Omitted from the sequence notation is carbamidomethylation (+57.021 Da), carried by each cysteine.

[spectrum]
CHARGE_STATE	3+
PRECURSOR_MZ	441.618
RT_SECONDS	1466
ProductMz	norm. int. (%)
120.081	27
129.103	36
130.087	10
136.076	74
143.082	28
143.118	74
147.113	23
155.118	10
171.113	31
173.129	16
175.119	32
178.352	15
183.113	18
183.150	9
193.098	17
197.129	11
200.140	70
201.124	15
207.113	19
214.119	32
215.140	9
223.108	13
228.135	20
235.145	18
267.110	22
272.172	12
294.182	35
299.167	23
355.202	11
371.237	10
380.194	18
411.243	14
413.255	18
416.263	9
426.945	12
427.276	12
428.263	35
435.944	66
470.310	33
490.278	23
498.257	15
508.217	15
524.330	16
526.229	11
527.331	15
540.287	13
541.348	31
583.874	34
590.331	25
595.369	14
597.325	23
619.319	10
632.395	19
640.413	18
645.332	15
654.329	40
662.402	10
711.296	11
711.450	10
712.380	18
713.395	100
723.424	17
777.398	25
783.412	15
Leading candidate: RLTVLGAALRPR
How sure: very strong
Other candidates: none close
Monoisotopic mass: 1321.8306 Da
Bonds covered: 8 of 11
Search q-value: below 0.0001
Measured neutral mass: 1321.832 Da
Peak assignments: [(175.119, "y1"), (272.172, "y2"), (427.276, "y8²⁺"), (527.331, "y10²⁺"), (583.874, "y11²⁺"), (371.237, "b3"), (470.310, "b4"), (640.413, "b6"), (711.450, "b7"), (411.243, "y3-NH3"), (524.330, "y4-NH3"), (595.369, "y5-NH3"), (723.424, "y7-NH3"), (435.944, "prec-NH3³⁺")]

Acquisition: This one is from Arabidopsis thaliana. Recorded for this sample: material: whole seedlings; time: 11 days old. Protease for the digest: trypsin. Spectra from Orbitrap Fusion Lumos, fragmentation method HCD.